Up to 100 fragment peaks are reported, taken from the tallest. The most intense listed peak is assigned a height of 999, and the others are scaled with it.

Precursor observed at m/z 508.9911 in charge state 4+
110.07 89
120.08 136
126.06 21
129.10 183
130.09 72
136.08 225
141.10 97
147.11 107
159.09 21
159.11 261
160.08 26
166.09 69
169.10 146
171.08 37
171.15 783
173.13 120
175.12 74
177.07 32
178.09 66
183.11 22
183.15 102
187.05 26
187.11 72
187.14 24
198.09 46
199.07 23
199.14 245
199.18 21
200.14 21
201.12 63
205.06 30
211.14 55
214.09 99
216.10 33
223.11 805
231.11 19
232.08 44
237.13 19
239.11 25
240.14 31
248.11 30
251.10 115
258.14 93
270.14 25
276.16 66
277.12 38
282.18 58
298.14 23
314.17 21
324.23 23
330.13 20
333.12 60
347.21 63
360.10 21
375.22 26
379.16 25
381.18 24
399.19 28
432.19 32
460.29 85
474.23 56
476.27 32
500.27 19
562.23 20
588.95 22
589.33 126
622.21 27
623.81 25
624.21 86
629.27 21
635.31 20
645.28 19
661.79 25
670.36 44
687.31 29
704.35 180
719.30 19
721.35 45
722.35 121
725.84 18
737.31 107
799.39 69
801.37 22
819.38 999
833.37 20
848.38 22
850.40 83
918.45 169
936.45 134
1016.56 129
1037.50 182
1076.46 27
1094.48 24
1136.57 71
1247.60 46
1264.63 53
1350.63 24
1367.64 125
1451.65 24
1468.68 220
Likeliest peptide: SYQSVTCQVTHEGHTVEK
Reliability: 0.99
Intensity explained: 57%; Stretches of unproven order: S1-Y2, S4-V5, E12-H14
Peak assignments: 110.07 is imm. H | 129.10 is y1-H2O | 130.09 is y1-NH3 | 136.08 is imm. Y | 147.11 is y1 | 159.11 is int SV-CO | 169.10 is int SV-H2O | 173.13 is int VT-CO | 177.07 is int TC-CO | 183.11 is int VT-H2O | 187.05 is int TC-H2O | 187.11 is int SV | 198.09 is int QS-H2O | 201.12 is int VT | 205.06 is int TC | 216.10 is int QS | 223.11 is a2 | 232.08 is int CQ | 239.11 is int TH | 251.10 is b2 | 258.14 is y2-H2O | 276.16 is y2 | 333.12 is int TCQ | 375.22 is y3 | 379.16 is b3 | 432.19 is int VTCQ | 476.27 is y4 | 623.81 is y11-H2O^2 | 725.84 is y13-H2O^2 | 799.39 is y7 | 819.38 is y15-NH3^2 | 918.45 is y8-H2O | 936.45 is y8 | 1037.50 is y9 | 1136.57 is y10 | 1247.60 is y11-NH3 | 1264.63 is y11 | 1367.64 is y12 | 1451.65 is y13-NH3 | 1468.68 is y13

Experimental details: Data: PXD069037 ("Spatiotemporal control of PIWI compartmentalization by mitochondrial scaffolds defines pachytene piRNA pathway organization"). The sample was obtained from Mus musculus. The sample: material: testis; genotype: wild type; time: adult; extract: immunoprecipitate. The proteins had been digested by trypsin. Run on Q Exactive. Processing: isotope clusters collapsed and converted to charge 1; other peaks left as measured.